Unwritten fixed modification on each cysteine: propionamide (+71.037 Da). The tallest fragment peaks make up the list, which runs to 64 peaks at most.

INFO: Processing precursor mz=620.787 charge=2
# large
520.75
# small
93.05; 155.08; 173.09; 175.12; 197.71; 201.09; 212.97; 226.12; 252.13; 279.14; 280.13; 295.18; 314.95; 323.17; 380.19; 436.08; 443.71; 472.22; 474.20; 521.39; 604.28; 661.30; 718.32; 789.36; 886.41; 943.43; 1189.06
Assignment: EAPGPAGGGGGGGGSR
Reliability: secure
Formula: C48H77N19O20; Theoretical neutral mass: 1239.5592 Da; Measured neutral mass: 1239.559 Da
Ion assignments:
int PG	155.08
a(2)	173.09
y(1)	175.12
b(2)	201.09
int APG	226.12
int PGP	252.13
b(3)-H2O	280.13
int APGP	323.17
int PGPAG	380.19
y(12) 2+	443.71
y(13) 2+	472.22
y(14) 2+	520.75
y(8)	604.28
y(9)	661.30
y(10)	718.32
y(11)	789.36
y(12)	886.41
y(13)	943.43

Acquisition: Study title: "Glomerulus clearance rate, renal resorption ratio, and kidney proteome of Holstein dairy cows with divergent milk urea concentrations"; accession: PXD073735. Organism: Bos taurus. Recorded for this sample: strain: German Holstein; material: kidney cortex and medulla; medium: total mixed ration, 15% crude protein. Cleavage enzyme: trypsin. Source instrument: Q Exactive HF.